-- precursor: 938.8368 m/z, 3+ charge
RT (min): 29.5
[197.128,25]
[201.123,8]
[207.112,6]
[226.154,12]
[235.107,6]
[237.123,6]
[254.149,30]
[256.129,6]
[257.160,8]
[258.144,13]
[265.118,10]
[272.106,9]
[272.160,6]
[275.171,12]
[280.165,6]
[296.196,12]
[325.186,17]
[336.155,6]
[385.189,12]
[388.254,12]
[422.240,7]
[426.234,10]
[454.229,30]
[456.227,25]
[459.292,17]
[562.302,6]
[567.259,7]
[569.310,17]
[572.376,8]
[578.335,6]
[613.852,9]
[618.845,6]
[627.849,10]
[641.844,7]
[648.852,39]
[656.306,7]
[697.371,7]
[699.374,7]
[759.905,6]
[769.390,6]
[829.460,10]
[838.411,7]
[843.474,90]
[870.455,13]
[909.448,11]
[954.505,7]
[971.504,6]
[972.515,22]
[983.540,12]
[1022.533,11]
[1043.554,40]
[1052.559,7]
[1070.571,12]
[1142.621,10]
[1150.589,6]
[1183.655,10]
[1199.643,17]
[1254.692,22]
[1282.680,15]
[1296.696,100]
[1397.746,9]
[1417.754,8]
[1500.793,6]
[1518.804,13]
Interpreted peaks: [(197.13, "b2"), (201.12, "int LS"), (207.11, "int AY-CO"), (235.11, "int AY"), (237.12, "int YT-CO"), (254.15, "int PGV"), (256.13, "int TPG"), (257.16, "y2-H2O"), (258.14, "y2-NH3"), (265.12, "int YT"), (272.11, "int PC(pam)"), (272.16, "int SLA"), (275.17, "y2"), (296.20, "b3"), (325.19, "int PGVA"), (336.16, "int AYT"), (385.19, "int PC(pam)L"), (388.25, "y3"), (422.24, "y7^2+"), (454.23, "int PGVAE"), (456.23, "int PC(pam)LA"), (459.29, "y4"), (569.31, "int PC(pam)LAI"), (572.38, "y5"), (618.85, "b12-H2O^2+"), (627.85, "b12^2+"), (648.85, "y12^2+"), (697.37, "int PC(pam)LAIQ"), (699.37, "y13^2+"), (759.91, "b14^2+"), (843.47, "y7"), (870.46, "b8"), (954.51, "y8-H2O"), (972.52, "y8"), (983.54, "b9"), (1043.55, "y9"), (1052.56, "b10-H2O"), (1070.57, "b10"), (1142.62, "y10"), (1183.66, "b11"), (1199.64, "y11"), (1254.69, "b12"), (1296.70, "y12"), (1397.75, "y13"), (1417.75, "b13"), (1500.79, "b14-H2O"), (1518.80, "b14")]
Putative peptide: VPVSTKEELSLAYTPGVAEPC(pam)LAIQK, probability 75%
Precursor neutral mass: 2813.489 Da

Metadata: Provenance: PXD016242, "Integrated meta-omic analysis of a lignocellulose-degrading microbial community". The sample: organism: SEM1b microbial consortium (Ruminiclostridium thermocellum, Coprothermobacter proteolyticus, Methanothermobacter thermautotrophicus and others); material: cells from culture; medium: spruce cellulose medium; time: 18 h. Proteins were digested with trypsin. The mass spectrometer used was Q Exactive, with HCD as the fragmentation method.